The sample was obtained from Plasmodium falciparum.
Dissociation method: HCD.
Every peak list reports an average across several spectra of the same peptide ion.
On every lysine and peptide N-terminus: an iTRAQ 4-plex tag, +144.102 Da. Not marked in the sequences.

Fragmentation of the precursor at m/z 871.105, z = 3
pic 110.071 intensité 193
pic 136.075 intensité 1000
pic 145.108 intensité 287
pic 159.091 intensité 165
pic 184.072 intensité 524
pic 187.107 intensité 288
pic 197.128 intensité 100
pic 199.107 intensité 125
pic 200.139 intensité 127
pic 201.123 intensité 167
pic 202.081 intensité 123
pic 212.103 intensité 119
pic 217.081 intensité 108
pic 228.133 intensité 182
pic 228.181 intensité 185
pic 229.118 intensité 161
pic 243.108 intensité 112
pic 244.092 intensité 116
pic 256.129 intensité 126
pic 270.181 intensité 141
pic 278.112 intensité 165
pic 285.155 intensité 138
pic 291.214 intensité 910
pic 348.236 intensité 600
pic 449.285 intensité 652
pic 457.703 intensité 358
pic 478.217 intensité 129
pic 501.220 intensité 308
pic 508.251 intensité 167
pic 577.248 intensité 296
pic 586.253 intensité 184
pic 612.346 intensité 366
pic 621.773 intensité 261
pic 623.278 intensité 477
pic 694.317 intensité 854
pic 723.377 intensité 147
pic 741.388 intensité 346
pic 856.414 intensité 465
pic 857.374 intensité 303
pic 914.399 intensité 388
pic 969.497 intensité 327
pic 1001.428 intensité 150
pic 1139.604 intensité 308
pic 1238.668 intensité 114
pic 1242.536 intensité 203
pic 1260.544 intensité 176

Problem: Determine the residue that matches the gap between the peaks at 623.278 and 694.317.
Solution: A difference of 71.039 is observed; it matches alanine (A), residue mass 71.037.

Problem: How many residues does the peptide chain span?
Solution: 22 amino acid residues.

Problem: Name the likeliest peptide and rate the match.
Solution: EYADAYGSSTAIVGILDEYTGK
Conf.: 0.99

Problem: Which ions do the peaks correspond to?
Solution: imm Y (136.08), whole tag (145.11), internal-LD-CO (201.12), internal-LD (229.12), internal-IVG (270.18), y1 (291.21), y2 (348.24), y3 (449.29), b3 (508.25), y4 (612.35), b4 (623.28), b5 (694.32), y5-H2O (723.38), y5 (741.39), y6 (856.41), b6 (857.37), b7 (914.40), y7 (969.50), b8 (1001.43), y9 (1139.60), y10 (1238.67), b11-H2O (1242.54), b11 (1260.54)

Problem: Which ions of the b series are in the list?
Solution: b3, b4, b5, b6, b7, b8 and b11.

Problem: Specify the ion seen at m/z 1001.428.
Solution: m/z 1001.428 is due to b8, that is, the first 8 residues (EYADAYGS), charge 1+.